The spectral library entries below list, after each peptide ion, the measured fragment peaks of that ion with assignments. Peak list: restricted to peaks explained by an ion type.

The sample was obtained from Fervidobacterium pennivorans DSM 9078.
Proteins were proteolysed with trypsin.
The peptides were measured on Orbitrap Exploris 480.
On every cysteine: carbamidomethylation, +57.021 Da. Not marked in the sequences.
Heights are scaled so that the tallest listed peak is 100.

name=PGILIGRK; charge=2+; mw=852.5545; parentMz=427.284
M/Z	RA	ion
127.087	12	a2
129.102	100	y1-H2O
130.086	18	y1-NH3
147.113	36	y1
155.081	72	b2
156.087	4	b2 13C
240.168	6	a3
268.166	29	b3
345.224	8	b7-H2O^2
353.256	5	a4
360.236	16	y3
363.237	6	b4-H2O
381.252	7	b4
473.319	32	y4
586.403	53	y5
699.486	16	y6
756.510	63	y7
Conf.: 99%

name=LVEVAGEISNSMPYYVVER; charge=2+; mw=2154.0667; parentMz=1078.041
M/Z	RA	ion
171.113	4	int(VA)
175.119	28	y1
183.113	5	int(IS-H2O)
185.165	38	a2
187.071	6	int(GE)
201.123	11	int(IS)
213.160	56	b2
229.119	16	int(VE)
258.109	11	int(AGE)
261.125	4	int(PY)
282.145	5	int(EVA-H2O)
300.155	12	int(EVA)
304.162	9	y2
328.187	8	int(VEV)
342.203	70	b3
357.178	9	int(EVAG)
371.195	9	int(AGEI)
399.224	9	int(VEVA)
403.231	20	y3
424.184	3	int(PYY)
441.272	17	b4
502.298	16	y4
512.307	7	b5
569.331	5	b6
622.322	4	int(PYYVV)
665.361	8	y5
670.381	3	a7
680.367	3	b7-H2O
698.369	21	b7
811.455	7	b8
908.460	6	y7-NH3
925.477	84	y7
1056.521	23	y8
1143.554	24	y9
1257.587	24	y10
1326.616	5	y11-H2O
1327.599	11	y11-NH3
1344.625	100	y11
1440.689	6	y12-NH3
1457.712	51	y12
1586.743	15	y13
1626.745	7	y14-NH3
1643.782	56	y14
1696.796	3	y15-H2O
1697.786	7	y15-NH3
1714.830	41	y15
1813.882	5	y16
1942.935	5	y17
Conf.: 99%